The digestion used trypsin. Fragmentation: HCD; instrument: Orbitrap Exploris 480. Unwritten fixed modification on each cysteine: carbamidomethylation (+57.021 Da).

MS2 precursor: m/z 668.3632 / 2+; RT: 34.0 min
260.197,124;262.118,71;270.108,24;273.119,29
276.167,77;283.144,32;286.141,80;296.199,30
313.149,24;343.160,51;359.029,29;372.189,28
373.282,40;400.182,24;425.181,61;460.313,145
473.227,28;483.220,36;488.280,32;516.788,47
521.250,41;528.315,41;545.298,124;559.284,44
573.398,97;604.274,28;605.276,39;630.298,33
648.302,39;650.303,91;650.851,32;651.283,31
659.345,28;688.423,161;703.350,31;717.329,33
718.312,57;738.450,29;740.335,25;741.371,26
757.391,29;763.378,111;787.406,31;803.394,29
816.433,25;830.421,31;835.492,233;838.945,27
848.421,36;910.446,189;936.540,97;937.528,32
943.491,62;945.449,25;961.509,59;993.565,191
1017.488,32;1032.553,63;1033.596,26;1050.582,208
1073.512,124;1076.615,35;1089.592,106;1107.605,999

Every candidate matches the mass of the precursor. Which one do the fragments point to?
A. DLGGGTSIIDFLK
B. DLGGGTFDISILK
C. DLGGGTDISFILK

Option B: DLGGGTFDISILK.

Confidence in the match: confident, 99%
Explained peaks:
* 260.197 = y2
* 273.119 = int GGGT
* 286.141 = b3
* 343.160 = b4
* 372.189 = a5
* 373.282 = y3
* 400.182 = b5
* 460.313 = y4
* 483.220 = b6-H2O
* 488.280 = y9-H2O^2
* 516.788 = y10-H2O^2
* 545.298 = y11-H2O^2
* 573.398 = y5
* 648.302 = b7
* 688.423 = y6
* 835.492 = y7
* 936.540 = y8
* 993.565 = y9
* 1050.582 = y10
* 1089.592 = y11-H2O
* 1107.605 = y11